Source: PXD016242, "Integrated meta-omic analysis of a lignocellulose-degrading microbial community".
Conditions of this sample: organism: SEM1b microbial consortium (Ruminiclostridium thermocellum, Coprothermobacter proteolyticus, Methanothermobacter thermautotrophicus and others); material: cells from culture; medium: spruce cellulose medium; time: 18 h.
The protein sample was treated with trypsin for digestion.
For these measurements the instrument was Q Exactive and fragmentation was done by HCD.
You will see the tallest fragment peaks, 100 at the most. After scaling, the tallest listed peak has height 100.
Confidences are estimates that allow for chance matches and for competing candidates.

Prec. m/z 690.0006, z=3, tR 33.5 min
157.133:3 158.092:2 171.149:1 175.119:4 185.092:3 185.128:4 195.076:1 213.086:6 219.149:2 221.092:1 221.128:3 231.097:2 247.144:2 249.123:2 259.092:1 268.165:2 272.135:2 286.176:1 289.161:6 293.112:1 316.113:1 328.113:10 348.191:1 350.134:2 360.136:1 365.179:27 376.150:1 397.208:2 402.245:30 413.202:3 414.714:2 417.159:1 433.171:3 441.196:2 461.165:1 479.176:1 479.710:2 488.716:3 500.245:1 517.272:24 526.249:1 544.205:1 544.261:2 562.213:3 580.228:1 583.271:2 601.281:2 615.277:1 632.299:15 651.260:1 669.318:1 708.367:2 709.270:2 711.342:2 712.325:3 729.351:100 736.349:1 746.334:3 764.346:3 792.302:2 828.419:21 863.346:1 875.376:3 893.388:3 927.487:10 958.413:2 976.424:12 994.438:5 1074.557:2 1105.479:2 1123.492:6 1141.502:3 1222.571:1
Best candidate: LATEEGYETFVVPDDIGGR [very high]
Modifications: none
Monoisotopic mass: 2066.9797 Da
Intensity explained: 91%
Bonds covered: 15 of 18
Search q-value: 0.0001
Protein: Glucose-6-phosphate isomerase (pgi, A3DBX9)
Residues: 189-207
Organism: Acetivibrio thermocellus
Fragment matches: 157.133 a2, 158.092 y1-NH3, 175.119 y1, 185.092 PD-CO internal, 185.128 b2, 213.086 PD internal, 219.149 FV-CO internal, 221.092 GY internal, 221.128 TF-CO internal, 231.097 TE internal, 247.144 FV internal, 249.123 TF internal, 259.092 EE internal, 268.165 b3-H2O, 272.135 y3-NH3, 286.176 b3, 289.161 y3, 293.112 YE internal, 316.113 EEG internal, 328.113 PDD internal, 348.191 TFV internal, 350.134 EGY internal, 365.179 y7 2+, 397.208 b4-H2O, 402.245 y4, 414.714 y8 2+, 417.159 TEEG internal, 441.196 PDDI internal, 479.176 EEGY internal, 500.245 y5-NH3, 517.272 y5, 526.249 b5-H2O, 544.261 b5, 583.271 b6-H2O, 601.281 b6, 615.277 y6-NH3, 632.299 y6, 711.342 y7-H2O, 712.325 y7-NH3, 729.351 y7, 736.349 a7, 746.334 b7-H2O, 764.346 b7, 828.419 y8, 875.376 b8-H2O, 893.388 b8, 927.487 y9, 976.424 b9-H2O, 994.438 b9, 1074.557 y10, 1123.492 b10-H2O, 1141.502 b10, 1222.571 b11-H2O